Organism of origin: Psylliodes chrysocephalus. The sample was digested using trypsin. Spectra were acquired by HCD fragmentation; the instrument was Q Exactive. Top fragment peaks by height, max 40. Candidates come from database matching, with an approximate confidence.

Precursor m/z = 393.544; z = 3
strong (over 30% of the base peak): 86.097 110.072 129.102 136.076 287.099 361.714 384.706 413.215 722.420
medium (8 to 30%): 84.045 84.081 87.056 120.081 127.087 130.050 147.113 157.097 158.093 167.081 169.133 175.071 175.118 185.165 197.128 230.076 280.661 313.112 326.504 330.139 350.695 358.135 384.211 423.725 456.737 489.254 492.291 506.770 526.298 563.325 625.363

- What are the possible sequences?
  VGDNAPVIHEK
How sure: confident, 99%
Lower-ranked matches: -

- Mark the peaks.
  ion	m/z
imm E-H2O	84.045
imm K-NH3	84.081
imm L/I	86.097
imm N	87.056
imm H	110.072
a2	129.102
y1	147.113
b2	157.097
internal-GDN	287.099
internal-GDNA	358.135
y6^2	361.714
y3	413.215
y4	526.298
y5	625.363
y6	722.420

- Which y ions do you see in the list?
  y1, y3, y4, y5 and y6.

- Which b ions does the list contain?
  b2.